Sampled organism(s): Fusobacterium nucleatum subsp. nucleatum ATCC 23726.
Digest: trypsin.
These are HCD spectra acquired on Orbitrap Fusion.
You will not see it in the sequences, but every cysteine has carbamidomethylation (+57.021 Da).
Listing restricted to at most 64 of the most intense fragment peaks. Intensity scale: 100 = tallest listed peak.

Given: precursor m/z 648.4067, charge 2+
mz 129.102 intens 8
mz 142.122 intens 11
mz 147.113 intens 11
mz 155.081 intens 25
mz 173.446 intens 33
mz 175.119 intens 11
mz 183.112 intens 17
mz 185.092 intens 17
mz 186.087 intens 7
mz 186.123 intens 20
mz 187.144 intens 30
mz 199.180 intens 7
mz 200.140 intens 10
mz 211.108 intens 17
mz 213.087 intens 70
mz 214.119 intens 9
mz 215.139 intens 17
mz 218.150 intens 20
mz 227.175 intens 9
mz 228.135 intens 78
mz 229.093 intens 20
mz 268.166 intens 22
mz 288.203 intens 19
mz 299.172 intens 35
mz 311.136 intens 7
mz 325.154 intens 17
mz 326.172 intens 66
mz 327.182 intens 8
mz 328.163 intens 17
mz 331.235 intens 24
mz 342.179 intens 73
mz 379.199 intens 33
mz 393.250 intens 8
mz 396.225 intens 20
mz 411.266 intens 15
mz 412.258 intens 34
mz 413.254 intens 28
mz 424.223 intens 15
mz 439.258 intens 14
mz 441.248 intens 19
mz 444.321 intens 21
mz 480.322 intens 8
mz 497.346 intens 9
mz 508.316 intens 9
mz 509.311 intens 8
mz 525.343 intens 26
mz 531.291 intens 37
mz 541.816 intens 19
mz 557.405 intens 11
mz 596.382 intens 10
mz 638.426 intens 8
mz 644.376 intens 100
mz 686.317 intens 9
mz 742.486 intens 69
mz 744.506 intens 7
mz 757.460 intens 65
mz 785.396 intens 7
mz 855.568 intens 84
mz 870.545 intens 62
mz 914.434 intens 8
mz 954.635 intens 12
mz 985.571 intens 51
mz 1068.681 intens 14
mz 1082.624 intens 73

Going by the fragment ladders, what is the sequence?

In neutral form, the 2+ precursor at m/z 648.4067 has a mass of 1294.799 Da.

Here is the y series, read from the C-terminus and starting from water plus a proton (19.018):
y1 147.113: +128.095 = K
y2 218.150: +71.037 = A
y3 331.235: +113.085 = L/I
y4 444.321: +113.086 = L/I
y5 557.405: +113.084 = L/I
y7 742.486: +185.081 = a gap, perhaps A + N, or G + Q
y8 855.568: +113.082 = L/I
y9 954.635: +99.067 = V
y10 1068.681: +114.046 = N
What is left from the last y ion to MH+: 227.13 = a gap, perhaps A + R, or L/I + N, or Q + V

Here is the b series, read from the N-terminus and starting from a proton (1.007):
b2 228.135: +227.128 = a gap, perhaps A + R, or L/I + N, or Q + V
b3 342.179: +114.044 = N
b4 441.248: +99.069 = V

These singly charged ions give only part of the sequence: <gap 227.128>NVL<gap 185.081>LLLAK. I and L are not distinguished.

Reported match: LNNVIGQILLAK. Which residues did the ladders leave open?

227.128: LN, 227.127 by calculation
185.081: GQ, 185.080 by calculation
Peptide mass: 1294.797 Da (calculated).

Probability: 0.99
Fragment assignments:
y1-H2O: 129.102
y1: 147.113
a2: 200.140
b2-NH3: 211.108
y2: 218.150
b2: 228.135
int. IGQ: 299.172
b3-NH3: 325.154
int. NNV: 328.163
y3: 331.235
b3: 342.179
int. IGQI: 412.258
a4: 413.254
b4-NH3: 424.223
b4: 441.248
y4: 444.321
y5: 557.405
y7: 742.486
y8: 855.568
y9: 954.635
y10: 1068.681
Further peaks fit a co-eluting peptide: LTPDLILNELR (2+), giving y1 175.119, b2 215.139, y2 288.203, y4 531.291, y5 644.376, y6 757.460, y7 870.545, y8 985.571, y9 1082.624